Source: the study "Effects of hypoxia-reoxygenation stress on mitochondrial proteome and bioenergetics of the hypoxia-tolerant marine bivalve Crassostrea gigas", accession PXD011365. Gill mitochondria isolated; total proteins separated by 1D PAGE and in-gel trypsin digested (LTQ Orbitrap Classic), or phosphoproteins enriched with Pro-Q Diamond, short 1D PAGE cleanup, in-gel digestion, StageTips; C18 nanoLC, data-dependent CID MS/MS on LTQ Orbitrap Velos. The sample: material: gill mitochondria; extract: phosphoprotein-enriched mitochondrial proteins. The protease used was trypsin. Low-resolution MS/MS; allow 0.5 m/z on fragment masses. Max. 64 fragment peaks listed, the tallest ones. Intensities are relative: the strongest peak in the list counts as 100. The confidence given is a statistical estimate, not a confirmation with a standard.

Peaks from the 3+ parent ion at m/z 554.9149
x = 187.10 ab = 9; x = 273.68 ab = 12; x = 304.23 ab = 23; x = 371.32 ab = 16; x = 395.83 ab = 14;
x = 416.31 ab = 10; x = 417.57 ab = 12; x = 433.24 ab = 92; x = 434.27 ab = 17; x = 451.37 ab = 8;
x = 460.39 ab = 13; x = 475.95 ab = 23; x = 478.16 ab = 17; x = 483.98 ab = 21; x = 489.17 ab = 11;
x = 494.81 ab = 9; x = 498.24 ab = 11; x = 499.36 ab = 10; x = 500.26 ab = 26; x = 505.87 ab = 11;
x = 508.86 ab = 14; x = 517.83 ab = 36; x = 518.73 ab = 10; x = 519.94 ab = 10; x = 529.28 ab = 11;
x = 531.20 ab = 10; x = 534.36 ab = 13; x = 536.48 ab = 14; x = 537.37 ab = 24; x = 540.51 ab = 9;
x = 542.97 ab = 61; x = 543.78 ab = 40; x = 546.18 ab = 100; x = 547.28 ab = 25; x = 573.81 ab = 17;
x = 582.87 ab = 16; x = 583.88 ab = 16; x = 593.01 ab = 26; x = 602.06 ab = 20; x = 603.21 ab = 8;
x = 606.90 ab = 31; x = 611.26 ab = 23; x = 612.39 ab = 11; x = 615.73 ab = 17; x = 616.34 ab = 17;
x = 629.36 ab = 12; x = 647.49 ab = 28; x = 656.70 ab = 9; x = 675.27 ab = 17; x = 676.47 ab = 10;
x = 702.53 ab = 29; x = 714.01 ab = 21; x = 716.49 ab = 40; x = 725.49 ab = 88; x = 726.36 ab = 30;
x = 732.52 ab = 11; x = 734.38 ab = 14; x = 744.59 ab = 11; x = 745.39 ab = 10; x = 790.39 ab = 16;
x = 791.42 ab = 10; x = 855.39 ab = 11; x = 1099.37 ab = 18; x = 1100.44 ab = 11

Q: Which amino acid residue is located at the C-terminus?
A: That is arginine (R).

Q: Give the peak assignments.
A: {"546.18": "y4+", "433.24": "y3+", "517.83": "y8++", "606.90": "b10-H2O++", "547.28": "y4+ isotope", "304.23": "y2+", "611.26": "b5-H2O+", "615.73": "b10++", "675.27": "y5+", "434.27": "y3+ isotope", "790.39": "y6+", "395.83": "y6++", "460.39": "y7++", "273.68": "y4++", "629.36": "b5+", "612.39": "b5-H2O+ isotope", "529.28": "y4-NH3+", "498.24": "b4-H2O+", "791.42": "y6+ isotope", "494.81": "b8++"}

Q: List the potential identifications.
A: EKEELDEDELEER (almost certain, 99%)